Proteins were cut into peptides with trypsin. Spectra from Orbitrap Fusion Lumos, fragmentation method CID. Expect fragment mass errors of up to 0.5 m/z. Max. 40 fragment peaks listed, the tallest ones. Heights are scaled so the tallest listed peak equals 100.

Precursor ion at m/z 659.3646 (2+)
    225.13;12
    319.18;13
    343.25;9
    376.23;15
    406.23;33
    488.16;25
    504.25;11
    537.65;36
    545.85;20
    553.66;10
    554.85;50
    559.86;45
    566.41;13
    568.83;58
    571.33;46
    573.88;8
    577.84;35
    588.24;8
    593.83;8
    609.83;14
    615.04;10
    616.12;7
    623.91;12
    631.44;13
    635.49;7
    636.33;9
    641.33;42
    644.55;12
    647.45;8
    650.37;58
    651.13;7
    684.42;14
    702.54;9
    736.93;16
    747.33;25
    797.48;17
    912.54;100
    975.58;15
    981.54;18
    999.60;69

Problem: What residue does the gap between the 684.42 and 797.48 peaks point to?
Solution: The match is leucine or isoleucine (L/I): gap 113.06, residue mass 113.08.

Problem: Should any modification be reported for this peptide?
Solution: Yes, it carries a TMT 6/10/11-plex tag on the N-terminus.

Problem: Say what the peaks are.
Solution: y2+ (319.18), b1+ (343.25), y3+ (406.23), y8++ (488.16), b8++ (568.83), b3+ (571.33), parent-H2O++ (650.37), b4+ (684.42), y6+ (747.33), b5+ (797.48), b6+ (912.54), y8+ (975.58), b7-H2O+ (981.54), b7+ (999.60)

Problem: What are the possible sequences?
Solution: (+229.16)-LIDLLDSHY (0.99)

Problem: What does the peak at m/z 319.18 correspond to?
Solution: At m/z 319.18 the ion is y2+, which denotes the last 2 residues (HY), charge 1+.

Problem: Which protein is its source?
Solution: 2-oxo-4-hydroxy-4-carboxy-5-ureidoimidazoline decarboxylase (Urad, M0RCU5), residues 162 to 170.

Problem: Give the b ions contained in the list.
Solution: b1, b3, b4, b5, b6, b7 and b8.

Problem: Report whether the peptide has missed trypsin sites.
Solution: Zero missed sites.